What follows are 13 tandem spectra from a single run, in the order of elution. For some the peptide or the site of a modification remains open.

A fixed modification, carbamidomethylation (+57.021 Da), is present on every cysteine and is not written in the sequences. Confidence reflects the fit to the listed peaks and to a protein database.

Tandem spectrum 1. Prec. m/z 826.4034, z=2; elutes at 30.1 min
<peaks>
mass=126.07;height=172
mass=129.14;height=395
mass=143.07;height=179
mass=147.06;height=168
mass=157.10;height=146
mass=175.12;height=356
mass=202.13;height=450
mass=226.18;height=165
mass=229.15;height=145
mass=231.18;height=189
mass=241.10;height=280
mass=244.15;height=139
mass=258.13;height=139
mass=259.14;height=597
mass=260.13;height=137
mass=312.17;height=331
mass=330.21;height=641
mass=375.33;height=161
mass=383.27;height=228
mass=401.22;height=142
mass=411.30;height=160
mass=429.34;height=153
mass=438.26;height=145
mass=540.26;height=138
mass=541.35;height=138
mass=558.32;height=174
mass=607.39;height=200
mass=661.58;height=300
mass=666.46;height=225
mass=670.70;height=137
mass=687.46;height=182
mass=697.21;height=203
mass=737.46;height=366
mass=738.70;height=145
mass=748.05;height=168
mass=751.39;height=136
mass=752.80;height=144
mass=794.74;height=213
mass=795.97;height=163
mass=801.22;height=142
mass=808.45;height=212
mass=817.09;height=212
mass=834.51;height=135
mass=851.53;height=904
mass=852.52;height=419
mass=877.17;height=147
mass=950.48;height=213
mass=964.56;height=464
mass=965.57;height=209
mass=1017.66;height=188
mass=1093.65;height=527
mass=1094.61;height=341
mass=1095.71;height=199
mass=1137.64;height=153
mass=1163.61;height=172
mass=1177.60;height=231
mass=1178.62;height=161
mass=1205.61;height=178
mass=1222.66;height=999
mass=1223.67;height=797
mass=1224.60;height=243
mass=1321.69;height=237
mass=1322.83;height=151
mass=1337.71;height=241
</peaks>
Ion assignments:
* 157.10 = y1-H2O
* 175.12 = y1
* 231.18 = a2
* 241.10 = b2-H2O
* 259.14 = b2
* 312.17 = b3-H2O
* 330.21 = b3
* 375.33 = y3
* 401.22 = a4
* 411.30 = b4-H2O
* 429.34 = b4
* 540.26 = b5-H2O
* 558.32 = b5
* 661.58 = y11++
* 666.46 = y5
* 687.46 = b6
* 737.46 = y6
* 817.09 = prec-H2O++
* 851.53 = y7
* 852.52 = y7 iso1
* 964.56 = y8
* 965.57 = y8 iso1
* 1093.65 = y9
* 1094.61 = y9 iso1
* 1205.61 = y10-NH3
* 1222.66 = y10
* 1223.67 = y10 iso1
* 1321.69 = y11
* 1322.83 = y11 iso1
Sequence: EEAVEEINAYKAER selected as M+1 (confident, 99%)

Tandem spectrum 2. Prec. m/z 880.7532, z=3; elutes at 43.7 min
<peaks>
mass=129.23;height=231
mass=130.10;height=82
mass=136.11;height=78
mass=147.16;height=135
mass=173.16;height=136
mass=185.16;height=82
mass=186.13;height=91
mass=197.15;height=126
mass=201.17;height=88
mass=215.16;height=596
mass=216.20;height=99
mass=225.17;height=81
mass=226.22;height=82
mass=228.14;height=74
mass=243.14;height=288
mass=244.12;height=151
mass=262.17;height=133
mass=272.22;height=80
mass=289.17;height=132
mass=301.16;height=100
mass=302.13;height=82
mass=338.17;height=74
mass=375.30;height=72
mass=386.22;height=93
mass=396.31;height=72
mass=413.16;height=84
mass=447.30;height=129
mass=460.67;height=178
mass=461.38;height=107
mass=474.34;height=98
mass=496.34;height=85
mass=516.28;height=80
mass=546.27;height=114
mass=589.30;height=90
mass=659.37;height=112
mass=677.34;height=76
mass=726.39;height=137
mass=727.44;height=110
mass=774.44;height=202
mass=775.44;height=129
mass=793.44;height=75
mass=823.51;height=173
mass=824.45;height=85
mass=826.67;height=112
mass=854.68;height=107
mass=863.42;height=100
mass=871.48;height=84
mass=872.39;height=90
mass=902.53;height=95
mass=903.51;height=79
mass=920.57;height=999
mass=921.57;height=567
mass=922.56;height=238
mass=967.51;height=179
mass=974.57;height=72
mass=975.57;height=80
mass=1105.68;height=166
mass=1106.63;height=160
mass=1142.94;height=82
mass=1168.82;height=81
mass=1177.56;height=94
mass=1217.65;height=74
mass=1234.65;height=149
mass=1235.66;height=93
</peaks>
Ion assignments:
* 147.16 = y1
* 215.16 = a2
* 225.17 = b2-H2O
* 243.14 = b2
* 262.17 = y2
* 375.30 = y3
* 396.31 = b4-NH3
* 413.16 = b4
* 474.34 = y4
* 496.34 = b5-H2O
* 589.30 = y5
* 726.39 = y6
* 774.44 = a7
* 823.51 = y7
* 824.45 = y7 iso1
* 826.67 = y15++
* 871.48 = b8-H2O
* 872.39 = b8-NH3
* 902.53 = y8-H2O
* 920.57 = y8
* 921.57 = y8 iso1
* 974.57 = y18-H2O++
* 1105.68 = y10
* 1177.56 = a11
* 1217.65 = y11-NH3
* 1234.65 = y11
* 1235.66 = y11 iso1
Sequence: EILGTCQSVGCTVEGQPPHDVIDK selected as M+1 (confident, 99%)

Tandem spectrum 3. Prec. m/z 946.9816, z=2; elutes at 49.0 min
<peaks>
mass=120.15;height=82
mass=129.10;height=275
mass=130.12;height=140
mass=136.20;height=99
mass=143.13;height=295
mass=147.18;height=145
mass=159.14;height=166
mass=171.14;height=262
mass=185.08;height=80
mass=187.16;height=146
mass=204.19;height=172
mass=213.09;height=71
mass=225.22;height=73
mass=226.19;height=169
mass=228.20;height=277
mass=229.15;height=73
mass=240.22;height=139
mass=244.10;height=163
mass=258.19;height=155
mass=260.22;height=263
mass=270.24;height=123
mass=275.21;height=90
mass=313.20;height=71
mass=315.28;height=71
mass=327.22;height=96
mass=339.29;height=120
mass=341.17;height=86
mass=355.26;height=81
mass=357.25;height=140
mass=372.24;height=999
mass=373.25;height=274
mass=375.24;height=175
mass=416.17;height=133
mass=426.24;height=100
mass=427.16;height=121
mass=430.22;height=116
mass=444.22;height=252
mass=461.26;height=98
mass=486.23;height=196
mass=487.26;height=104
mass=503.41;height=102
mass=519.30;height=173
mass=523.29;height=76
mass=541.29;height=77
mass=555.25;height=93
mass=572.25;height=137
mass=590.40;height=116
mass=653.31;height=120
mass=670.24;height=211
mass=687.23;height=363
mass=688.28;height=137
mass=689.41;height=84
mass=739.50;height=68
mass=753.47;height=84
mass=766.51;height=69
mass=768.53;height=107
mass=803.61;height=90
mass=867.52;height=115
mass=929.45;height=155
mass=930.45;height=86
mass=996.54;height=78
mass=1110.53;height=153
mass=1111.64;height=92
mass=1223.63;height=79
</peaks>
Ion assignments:
* 120.15 = F immonium
* 129.10 = y1-H2O
* 136.20 = Y immonium
* 143.13 = a2
* 147.18 = y1
* 171.14 = b2
* 187.16 = y2-NH3
* 204.19 = y2
* 258.19 = y3-NH3
* 270.24 = b3
* 275.21 = y3
* 339.29 = b4-H2O
* 355.26 = y4-NH3
* 357.25 = b4
* 372.24 = y4
* 373.25 = y4 iso1
* 426.24 = a5
* 519.30 = y5
* 555.25 = b6
* 572.25 = y6-H2O
* 590.40 = y6
* 753.47 = y7
* 768.53 = y14++
* 867.52 = y8
* 996.54 = y9
* 1110.53 = y10
* 1111.64 = y10 iso1
* 1223.63 = y11
Sequence: VAVSPTNLNENYAFPAGK selected as M+1 (confident, 98%)

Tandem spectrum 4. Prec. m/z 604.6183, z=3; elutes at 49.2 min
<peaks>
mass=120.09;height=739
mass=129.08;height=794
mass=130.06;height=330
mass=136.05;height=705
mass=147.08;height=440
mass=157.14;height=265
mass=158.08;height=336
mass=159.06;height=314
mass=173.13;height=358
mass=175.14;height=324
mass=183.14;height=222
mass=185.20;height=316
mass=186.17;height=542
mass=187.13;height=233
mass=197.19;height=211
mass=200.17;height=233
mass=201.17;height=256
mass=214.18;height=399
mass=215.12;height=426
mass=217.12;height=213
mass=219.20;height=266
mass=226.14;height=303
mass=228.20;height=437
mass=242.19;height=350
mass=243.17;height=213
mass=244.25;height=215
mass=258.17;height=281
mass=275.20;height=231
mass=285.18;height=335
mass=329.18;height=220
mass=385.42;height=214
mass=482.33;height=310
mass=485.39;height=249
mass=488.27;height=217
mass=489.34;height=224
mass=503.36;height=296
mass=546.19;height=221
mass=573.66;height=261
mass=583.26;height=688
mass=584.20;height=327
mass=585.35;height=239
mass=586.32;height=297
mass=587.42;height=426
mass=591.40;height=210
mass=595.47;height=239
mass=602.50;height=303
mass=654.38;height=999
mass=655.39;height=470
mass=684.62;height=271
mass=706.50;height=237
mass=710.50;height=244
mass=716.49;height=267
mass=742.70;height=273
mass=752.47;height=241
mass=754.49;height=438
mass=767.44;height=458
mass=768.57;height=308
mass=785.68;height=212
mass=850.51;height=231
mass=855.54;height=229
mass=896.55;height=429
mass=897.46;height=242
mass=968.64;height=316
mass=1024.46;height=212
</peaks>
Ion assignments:
* 120.09 = F immonium
* 157.14 = y1-H2O
* 158.08 = a2
* 175.14 = y1
* 186.17 = b2
* 285.18 = b3
* 385.42 = b8-H2O++
* 482.33 = y3
* 583.26 = y4
* 584.20 = y4 iso1
* 654.38 = y5
* 655.39 = y5 iso1
* 716.49 = b7
* 767.44 = y6
* 896.55 = y7
* 1024.46 = y8
Sequence: NAVNSETAQELATCFR selected as M+1 (confident, 99%)

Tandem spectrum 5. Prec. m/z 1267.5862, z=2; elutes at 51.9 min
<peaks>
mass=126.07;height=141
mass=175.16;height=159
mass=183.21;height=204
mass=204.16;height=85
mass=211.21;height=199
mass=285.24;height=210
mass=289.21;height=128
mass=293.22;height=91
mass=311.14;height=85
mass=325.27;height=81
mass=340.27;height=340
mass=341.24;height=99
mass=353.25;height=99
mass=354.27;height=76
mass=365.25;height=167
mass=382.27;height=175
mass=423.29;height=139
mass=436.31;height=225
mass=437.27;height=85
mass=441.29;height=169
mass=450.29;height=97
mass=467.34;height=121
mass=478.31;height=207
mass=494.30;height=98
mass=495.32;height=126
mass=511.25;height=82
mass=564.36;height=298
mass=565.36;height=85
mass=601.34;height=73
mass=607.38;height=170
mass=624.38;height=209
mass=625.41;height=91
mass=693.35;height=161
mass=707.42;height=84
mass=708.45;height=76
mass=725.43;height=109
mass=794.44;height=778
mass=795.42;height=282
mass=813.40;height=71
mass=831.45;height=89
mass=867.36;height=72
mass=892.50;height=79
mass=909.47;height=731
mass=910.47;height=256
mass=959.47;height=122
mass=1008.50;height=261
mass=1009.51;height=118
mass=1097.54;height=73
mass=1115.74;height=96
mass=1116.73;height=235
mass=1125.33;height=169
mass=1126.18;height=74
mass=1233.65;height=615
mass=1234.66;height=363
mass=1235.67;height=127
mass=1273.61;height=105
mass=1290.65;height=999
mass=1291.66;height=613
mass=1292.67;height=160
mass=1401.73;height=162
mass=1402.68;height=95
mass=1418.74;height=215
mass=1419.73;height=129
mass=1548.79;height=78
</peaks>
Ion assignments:
* 175.16 = y1
* 285.24 = b3
* 289.21 = y2
* 365.25 = b4-NH3
* 382.27 = b4
* 436.31 = y3
* 437.27 = y3 iso1
* 467.34 = a5
* 478.31 = b5-NH3
* 495.32 = b5
* 564.36 = y4
* 565.36 = y4 iso1
* 607.38 = b6-NH3
* 624.38 = b6
* 625.41 = b6 iso1
* 693.35 = y5
* 707.42 = b7-H2O
* 725.43 = b7
* 794.44 = y6
* 795.42 = y6 iso1
* 867.36 = b8-H2O
* 892.50 = y7-NH3
* 909.47 = y7
* 910.47 = y7 iso1
* 1008.50 = y8
* 1009.51 = y8 iso1
* 1097.54 = b10-H2O
* 1125.33 = y19++
* 1233.65 = y10
* 1234.66 = y10 iso1
* 1273.61 = y11-NH3
* 1290.65 = y11
* 1291.66 = y11 iso1
* 1401.73 = y12-NH3
* 1402.68 = y12-NH3 iso1
* 1418.74 = y12
* 1419.73 = y12 iso1
Sequence: LGNPLETCTEQGPQVDTEQFNR selected as M+1 (confident, 98%)

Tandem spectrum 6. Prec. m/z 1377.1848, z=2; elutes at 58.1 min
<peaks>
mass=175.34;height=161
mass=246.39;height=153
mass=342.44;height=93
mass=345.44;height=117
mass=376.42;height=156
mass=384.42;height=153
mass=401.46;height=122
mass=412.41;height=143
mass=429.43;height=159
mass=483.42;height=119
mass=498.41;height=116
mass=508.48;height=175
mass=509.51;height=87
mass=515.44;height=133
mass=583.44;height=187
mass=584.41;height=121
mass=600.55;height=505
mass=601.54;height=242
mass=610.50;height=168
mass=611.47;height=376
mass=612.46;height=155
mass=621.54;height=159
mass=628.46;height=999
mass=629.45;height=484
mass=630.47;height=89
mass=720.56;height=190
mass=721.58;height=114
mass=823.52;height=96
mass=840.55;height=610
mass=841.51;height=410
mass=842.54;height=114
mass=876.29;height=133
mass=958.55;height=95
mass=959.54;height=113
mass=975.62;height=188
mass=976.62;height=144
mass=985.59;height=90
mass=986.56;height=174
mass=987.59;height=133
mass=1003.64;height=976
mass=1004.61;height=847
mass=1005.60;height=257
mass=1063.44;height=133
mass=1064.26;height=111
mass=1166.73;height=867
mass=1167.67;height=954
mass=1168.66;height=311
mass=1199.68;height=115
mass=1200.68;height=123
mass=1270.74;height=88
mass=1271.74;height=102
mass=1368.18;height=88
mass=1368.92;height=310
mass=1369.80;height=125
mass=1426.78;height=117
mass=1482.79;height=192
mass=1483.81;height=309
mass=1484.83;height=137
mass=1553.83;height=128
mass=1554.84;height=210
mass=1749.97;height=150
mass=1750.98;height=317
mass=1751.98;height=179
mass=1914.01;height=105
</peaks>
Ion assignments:
* 175.34 = y1
* 246.39 = y2
* 345.44 = y3
* 384.42 = b4-NH3
* 401.46 = b4
* 498.41 = b6-NH3
* 508.48 = y4
* 515.44 = b6
* 610.50 = b7-H2O
* 611.47 = b7-NH3
* 612.46 = b7-NH3 iso1
* 621.54 = y5
* 628.46 = b7
* 629.45 = b7 iso1
* 720.56 = y6
* 721.58 = y6 iso1
* 823.52 = b9-NH3
* 840.55 = b9
* 841.51 = b9 iso1
* 975.62 = a10
* 985.59 = b10-H2O
* 986.56 = b10-NH3
* 987.59 = b10-NH3 iso1
* 1003.64 = y9 or b10
* 1063.44 = y20++
* 1166.73 = y10
* 1167.67 = y23-H2O++
* 1199.68 = b12
* 1270.74 = b13
* 1368.92 = y12
* 1369.80 = y12 iso1
* 1482.79 = y14
* 1553.83 = y15
* 1749.97 = y17 or b18
Sequence: KASNGGLPDYPVAGGSDYPGEVLYVAR selected as M+1 (possible, 50%); KASN(deam)GGLPDYPVAGGSDYPGEVLYVAR (possible, 50%)
Either deamidation, or the instrument picked a heavier isotope.

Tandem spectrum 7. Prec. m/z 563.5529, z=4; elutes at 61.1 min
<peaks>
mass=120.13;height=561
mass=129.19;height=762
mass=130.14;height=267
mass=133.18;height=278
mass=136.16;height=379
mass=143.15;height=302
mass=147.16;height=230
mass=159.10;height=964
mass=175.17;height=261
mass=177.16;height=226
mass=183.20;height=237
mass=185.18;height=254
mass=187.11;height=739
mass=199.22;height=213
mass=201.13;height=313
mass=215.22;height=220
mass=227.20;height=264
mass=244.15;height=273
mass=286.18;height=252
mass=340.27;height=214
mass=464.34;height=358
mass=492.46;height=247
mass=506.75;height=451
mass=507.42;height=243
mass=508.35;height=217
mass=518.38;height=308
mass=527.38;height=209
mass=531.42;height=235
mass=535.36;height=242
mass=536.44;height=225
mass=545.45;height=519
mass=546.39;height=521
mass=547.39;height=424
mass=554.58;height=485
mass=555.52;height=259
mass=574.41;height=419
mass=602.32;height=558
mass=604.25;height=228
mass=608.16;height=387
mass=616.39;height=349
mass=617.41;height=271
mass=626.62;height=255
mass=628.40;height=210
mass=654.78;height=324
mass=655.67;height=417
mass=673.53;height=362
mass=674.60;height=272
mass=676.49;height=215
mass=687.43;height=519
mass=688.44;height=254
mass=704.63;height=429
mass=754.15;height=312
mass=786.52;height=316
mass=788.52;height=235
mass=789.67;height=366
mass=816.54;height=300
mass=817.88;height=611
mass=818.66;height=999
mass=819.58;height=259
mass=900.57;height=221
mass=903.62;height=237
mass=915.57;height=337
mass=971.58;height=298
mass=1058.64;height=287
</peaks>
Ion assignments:
* 159.10 = W immonium
* 175.17 = y1
* 187.11 = b2
* 286.18 = b3
* 531.42 = b11-H2O++
* 604.25 = y5
* 608.16 = y16+++
* 616.39 = b6
* 654.78 = y11++
* 673.53 = b7
* 704.63 = y12++
* 754.15 = y13++
* 789.67 = y14++
* 816.54 = y7
* 817.88 = y15++
* 1058.64 = y9
Sequence: DAVSGWGAVVHIIEPDKVTTR selected as M+1 (confident, 99%)

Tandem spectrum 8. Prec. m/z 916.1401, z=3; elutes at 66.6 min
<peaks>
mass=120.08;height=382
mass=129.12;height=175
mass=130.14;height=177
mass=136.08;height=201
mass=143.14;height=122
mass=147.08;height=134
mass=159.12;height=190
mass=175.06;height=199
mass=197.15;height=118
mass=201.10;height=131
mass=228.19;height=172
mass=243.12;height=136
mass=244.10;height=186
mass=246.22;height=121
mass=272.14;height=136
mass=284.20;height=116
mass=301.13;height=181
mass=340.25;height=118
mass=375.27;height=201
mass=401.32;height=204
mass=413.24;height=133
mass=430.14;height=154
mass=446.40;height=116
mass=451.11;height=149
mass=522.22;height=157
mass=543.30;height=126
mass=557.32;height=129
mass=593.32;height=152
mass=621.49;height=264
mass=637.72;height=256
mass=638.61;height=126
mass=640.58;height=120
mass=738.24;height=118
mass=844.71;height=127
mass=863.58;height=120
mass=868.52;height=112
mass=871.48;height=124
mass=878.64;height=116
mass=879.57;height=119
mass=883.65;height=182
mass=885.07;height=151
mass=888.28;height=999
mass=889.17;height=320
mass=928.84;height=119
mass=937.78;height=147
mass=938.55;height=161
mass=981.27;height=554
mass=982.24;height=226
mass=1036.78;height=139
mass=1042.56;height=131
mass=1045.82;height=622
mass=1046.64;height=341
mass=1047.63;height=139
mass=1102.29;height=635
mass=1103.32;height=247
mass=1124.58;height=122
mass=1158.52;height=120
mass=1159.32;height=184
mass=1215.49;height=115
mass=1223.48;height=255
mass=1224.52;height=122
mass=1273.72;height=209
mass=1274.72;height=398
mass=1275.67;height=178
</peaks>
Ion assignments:
* 136.08 = Y immonium
* 175.06 = y1
* 284.20 = b3-NH3
* 301.13 = b3
* 401.32 = y3
* 413.24 = b4-NH3
* 430.14 = b4
* 543.30 = b5
* 621.49 = y10++
* 888.28 = y15++
* 937.78 = y16++
* 981.27 = y17++ or b18++
* 1045.82 = y18++
* 1102.29 = y19++
* 1158.52 = y20++
* 1223.48 = y21++
Sequence: NGEELLESVPYASDTIQNRLDIIR selected as M+1 (probable, 90%)

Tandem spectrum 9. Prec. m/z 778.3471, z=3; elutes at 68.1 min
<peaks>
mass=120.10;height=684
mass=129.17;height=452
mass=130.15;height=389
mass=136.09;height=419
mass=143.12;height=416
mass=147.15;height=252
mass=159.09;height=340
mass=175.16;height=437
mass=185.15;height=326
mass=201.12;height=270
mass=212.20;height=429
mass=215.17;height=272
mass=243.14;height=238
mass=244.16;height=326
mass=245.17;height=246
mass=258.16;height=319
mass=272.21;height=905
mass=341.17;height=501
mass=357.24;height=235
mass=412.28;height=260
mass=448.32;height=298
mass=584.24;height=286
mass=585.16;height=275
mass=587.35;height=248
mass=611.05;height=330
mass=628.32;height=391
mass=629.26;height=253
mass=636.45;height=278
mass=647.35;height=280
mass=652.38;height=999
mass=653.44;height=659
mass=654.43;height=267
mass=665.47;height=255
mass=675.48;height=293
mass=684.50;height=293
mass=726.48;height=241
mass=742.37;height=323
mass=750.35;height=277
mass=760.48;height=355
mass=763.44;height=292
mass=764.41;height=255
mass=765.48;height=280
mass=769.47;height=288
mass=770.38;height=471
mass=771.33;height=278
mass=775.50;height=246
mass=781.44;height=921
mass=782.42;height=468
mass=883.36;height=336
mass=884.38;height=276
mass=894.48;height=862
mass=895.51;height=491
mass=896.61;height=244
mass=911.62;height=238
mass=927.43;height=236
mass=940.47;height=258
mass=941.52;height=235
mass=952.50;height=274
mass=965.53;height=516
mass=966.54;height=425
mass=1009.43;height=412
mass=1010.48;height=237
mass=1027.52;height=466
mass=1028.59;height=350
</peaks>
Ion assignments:
* 120.10 = F immonium
* 159.09 = W immonium
* 175.16 = y1
* 448.32 = y3
* 584.24 = b5
* 652.38 = y5
* 675.48 = b12-H2O++
* 684.50 = b12++
* 763.44 = y6-H2O
* 770.38 = b6
* 771.33 = b6 iso1
* 781.44 = y6
* 782.42 = y6 iso1
* 883.36 = b7
* 894.48 = y7
* 895.51 = y7 iso1
* 940.47 = b8
* 965.53 = y8
* 1009.43 = b9-H2O
* 1010.48 = b9-H2O iso1
* 1027.52 = b9
* 1028.59 = b9 iso1
Sequence: DTHDDWLGSPNEALEGFSWR selected as M+1 (confident, 99%)

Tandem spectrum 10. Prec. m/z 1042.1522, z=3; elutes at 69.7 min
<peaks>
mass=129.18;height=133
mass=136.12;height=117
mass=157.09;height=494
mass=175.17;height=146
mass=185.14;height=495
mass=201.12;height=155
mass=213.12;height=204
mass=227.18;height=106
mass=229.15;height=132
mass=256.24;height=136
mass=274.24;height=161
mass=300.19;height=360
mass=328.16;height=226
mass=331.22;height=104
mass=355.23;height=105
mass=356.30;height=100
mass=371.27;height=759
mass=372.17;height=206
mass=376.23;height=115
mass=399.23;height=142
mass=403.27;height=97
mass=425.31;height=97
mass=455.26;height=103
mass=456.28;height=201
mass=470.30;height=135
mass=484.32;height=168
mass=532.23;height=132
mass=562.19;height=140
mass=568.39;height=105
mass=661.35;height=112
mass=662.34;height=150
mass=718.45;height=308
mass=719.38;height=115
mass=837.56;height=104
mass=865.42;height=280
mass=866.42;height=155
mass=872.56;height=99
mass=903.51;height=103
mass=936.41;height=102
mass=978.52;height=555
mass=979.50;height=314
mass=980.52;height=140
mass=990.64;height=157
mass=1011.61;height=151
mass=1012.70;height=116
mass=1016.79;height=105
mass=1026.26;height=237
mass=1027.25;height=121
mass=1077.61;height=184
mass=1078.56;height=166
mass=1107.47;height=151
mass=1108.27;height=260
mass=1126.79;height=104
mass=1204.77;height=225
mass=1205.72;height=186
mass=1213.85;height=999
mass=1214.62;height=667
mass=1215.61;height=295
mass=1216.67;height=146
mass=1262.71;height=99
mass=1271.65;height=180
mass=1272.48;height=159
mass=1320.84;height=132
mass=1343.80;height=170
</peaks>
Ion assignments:
* 136.12 = Y immonium
* 157.09 = a2 or y1-H2O
* 175.17 = y1
* 185.14 = b2
* 256.24 = b3
* 274.24 = y2
* 331.22 = y5++
* 371.27 = b4
* 372.17 = b4 iso1
* 403.27 = y3
* 484.32 = b5
* 532.23 = y4
* 661.35 = y5
* 718.45 = y6
* 719.38 = y6 iso1
* 865.42 = y7
* 866.42 = y7 iso1
* 978.52 = y8
* 979.50 = y8 iso1
* 990.64 = y16++
* 1026.26 = y17++
* 1077.61 = y9
* 1107.47 = y18++
* 1204.77 = y20-H2O++
* 1213.85 = y20++
* 1214.62 = y10
* 1215.61 = y10 iso1
* 1320.84 = y22++
* 1343.80 = y11
Sequence: AIADIVDPDYANTEEYEHVLFGEEEVR selected as M+1 (confident, 98%)

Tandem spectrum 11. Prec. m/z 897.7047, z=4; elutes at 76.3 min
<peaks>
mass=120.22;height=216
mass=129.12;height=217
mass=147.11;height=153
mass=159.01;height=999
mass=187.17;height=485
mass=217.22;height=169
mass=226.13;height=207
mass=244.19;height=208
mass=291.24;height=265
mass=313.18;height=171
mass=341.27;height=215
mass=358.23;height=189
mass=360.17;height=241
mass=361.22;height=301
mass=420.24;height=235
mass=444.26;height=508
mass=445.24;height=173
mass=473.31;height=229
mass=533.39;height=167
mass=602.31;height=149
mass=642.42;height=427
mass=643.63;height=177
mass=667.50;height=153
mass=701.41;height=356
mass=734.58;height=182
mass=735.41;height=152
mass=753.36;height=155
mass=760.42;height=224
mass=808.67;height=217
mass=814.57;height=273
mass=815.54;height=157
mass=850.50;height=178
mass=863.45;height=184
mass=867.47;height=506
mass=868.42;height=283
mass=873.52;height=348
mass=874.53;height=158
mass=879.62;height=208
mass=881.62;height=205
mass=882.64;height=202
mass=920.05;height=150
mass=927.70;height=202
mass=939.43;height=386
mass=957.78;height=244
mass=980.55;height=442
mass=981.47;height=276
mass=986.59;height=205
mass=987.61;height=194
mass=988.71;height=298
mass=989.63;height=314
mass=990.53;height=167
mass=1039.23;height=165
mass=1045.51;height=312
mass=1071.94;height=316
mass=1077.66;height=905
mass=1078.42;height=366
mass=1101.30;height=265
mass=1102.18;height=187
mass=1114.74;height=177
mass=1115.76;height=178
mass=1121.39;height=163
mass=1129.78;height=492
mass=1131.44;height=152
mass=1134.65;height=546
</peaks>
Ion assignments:
* 120.22 = F immonium
* 129.12 = y1-H2O
* 147.11 = y1
* 159.01 = a2
* 187.17 = b2
* 226.13 = b3-H2O
* 244.19 = b3
* 291.24 = y3
* 341.27 = b4-NH3
* 358.23 = b4
* 420.24 = y4
* 533.39 = y5
* 602.31 = b6
* 734.58 = y19+++
* 760.42 = y7
* 873.52 = y8
* 874.53 = y8 iso1
* 881.62 = y15++
* 920.05 = y24+++
* 939.43 = y16++
* 957.78 = y25+++
* 986.59 = y9
* 988.71 = y17++
* 1077.66 = y28+++
* 1101.30 = y19++
* 1114.74 = y10
* 1129.78 = y20++
* 1134.65 = y30+++
Sequence: SVGNPFDLKNEQGPQVDEEQFNKILNLIESGK selected as M+1 (probable, 90%)

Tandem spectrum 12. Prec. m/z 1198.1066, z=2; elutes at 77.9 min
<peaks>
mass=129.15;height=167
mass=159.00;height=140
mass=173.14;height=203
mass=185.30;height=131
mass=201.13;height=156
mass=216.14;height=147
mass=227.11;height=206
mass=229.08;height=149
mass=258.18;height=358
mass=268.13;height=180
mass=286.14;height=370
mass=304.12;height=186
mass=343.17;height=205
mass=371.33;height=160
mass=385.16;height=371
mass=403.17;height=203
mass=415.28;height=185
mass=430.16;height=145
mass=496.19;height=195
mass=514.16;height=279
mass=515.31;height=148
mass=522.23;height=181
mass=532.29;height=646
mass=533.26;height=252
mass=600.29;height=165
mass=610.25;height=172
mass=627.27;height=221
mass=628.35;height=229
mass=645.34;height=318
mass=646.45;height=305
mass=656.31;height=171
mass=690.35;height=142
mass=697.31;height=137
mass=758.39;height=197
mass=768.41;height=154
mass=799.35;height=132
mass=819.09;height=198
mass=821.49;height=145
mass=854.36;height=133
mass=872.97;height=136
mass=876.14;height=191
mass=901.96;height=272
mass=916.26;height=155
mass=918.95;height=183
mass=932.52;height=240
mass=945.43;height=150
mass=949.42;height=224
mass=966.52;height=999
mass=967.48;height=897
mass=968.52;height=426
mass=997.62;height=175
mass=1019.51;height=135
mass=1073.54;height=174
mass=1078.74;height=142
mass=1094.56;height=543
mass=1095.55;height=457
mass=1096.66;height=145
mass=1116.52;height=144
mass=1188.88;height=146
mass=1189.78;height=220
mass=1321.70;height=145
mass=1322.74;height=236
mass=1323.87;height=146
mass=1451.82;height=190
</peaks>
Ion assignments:
* 129.15 = y1-H2O
* 159.00 = W immonium
* 286.14 = b3-H2O
* 304.12 = b3
* 385.16 = b4-H2O
* 403.17 = b4
* 514.16 = b5-H2O
* 522.23 = y4
* 532.29 = b5
* 533.26 = b5 iso1
* 627.27 = b6-H2O
* 645.34 = b6
* 758.39 = b7
* 819.09 = y13++
* 949.42 = y8-NH3
* 966.52 = y8
* 1073.54 = b9
* 1094.56 = y9
* 1095.55 = y9 iso1
* 1188.88 = prec-H2O++
* 1321.70 = y11
Sequence: DSTVEILWENIKPAFENNFK selected as M+1 (likely, 75%); DSTVEILWEN(deam)IKPAFENNFK (unlikely, 20%)
Either deamidation, or the instrument picked a heavier isotope.

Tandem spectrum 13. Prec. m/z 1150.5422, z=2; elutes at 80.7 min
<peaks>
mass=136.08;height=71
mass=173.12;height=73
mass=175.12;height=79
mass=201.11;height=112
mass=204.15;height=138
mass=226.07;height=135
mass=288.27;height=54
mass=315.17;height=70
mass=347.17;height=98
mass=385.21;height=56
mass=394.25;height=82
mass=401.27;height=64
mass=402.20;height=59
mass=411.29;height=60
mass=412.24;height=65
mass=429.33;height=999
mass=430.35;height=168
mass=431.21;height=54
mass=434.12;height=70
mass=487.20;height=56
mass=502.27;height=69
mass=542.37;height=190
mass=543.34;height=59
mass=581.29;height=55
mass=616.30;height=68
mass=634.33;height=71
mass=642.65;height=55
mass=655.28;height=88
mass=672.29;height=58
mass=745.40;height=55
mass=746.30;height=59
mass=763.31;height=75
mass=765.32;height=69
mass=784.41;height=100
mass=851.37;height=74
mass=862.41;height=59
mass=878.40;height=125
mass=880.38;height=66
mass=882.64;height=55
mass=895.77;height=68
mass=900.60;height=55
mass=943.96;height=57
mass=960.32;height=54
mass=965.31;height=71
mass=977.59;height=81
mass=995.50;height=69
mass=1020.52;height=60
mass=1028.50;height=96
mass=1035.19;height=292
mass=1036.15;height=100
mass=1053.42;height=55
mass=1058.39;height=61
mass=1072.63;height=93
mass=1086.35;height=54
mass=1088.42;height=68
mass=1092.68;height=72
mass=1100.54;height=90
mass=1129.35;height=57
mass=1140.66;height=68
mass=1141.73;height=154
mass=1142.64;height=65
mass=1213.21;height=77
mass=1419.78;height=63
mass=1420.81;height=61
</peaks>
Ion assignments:
* 136.08 = Y immonium
* 173.12 = a2
* 201.11 = b2
* 204.15 = y2
* 288.27 = b3
* 315.17 = y3-NH3
* 411.29 = y4-H2O
* 412.24 = y4-NH3
* 429.33 = y4
* 430.35 = y4 iso1
* 487.20 = b5-H2O
* 542.37 = y5
* 543.34 = y5 iso1
* 616.30 = b6-H2O
* 634.33 = b6
* 655.28 = y6
* 763.31 = b7-H2O
* 784.41 = y7
* 862.41 = b8-H2O
* 880.38 = b8
* 995.50 = b9
* 1028.50 = y9
* 1419.78 = y12
* 1420.81 = y12 iso1
Sequence: SLSCGEFVDYLEDELLPQGK selected as M+1 (confident, 99%)

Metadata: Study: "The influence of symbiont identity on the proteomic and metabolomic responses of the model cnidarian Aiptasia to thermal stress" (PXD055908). Organism(s): Exaiptasia diaphana. Sample conditions: material: host tissue fraction (symbionts removed). Protease: trypsin. Mass spectrometer: Orbitrap Fusion Lumos. Fragmentation method: HCD. Fragment tolerance: 0.5 m/z.